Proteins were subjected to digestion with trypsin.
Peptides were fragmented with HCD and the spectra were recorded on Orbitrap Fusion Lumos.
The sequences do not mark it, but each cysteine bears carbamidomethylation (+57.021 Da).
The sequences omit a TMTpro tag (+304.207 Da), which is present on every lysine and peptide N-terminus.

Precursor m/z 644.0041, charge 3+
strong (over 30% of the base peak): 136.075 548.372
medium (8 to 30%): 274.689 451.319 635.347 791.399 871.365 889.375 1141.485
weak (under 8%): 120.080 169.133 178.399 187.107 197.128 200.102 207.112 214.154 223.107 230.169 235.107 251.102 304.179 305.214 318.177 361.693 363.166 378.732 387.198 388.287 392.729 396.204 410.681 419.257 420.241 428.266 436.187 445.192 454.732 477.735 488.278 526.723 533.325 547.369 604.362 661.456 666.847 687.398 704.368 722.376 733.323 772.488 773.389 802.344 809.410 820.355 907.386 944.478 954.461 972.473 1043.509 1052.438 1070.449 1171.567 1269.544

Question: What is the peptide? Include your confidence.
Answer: NS(+79.97)FSSYAQLPK - 99%

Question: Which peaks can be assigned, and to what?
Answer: Imm-F = 120.08; Imm-Y = 136.08; internal-AQ = 200.10; internal-FS-CO = 207.11; internal-SY-CO = 223.11; internal-FS = 235.11; internal-SY = 251.10; y2 2+ = 274.69; cleaved tag = 305.21; internal-YAQ = 363.17; b1 = 419.26; y1 = 451.32; b2-H3PO4 = 488.28; y2 = 548.37; b3-H3PO4 = 635.35; y3 = 661.46; b4-H3PO4 = 722.38; b3 = 733.32; y4-NH3 = 772.49; b4-H2O = 802.34; b5-H3PO4 = 809.41; b4 = 820.36; b5-H2O = 889.38; b5 = 907.39; b6-H3PO4 = 972.47; b7-H3PO4 = 1043.51; b6-H2O = 1052.44; b6 = 1070.45; b7 = 1141.49; b8-H3PO4 = 1171.57; b8 = 1269.54

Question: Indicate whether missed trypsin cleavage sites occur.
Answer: Zero missed sites.

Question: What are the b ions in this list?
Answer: b1, b3, b4, b5, b6, b7 and b8.

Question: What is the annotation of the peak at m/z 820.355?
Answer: Peak at m/z 820.355, assigned b4: the first 4 residues (NSFS), charge 1+.

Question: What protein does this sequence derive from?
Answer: Spermatogenesis-defective protein 39 homolog (VIPAS39, Q9H9C1), residues 92 to 102.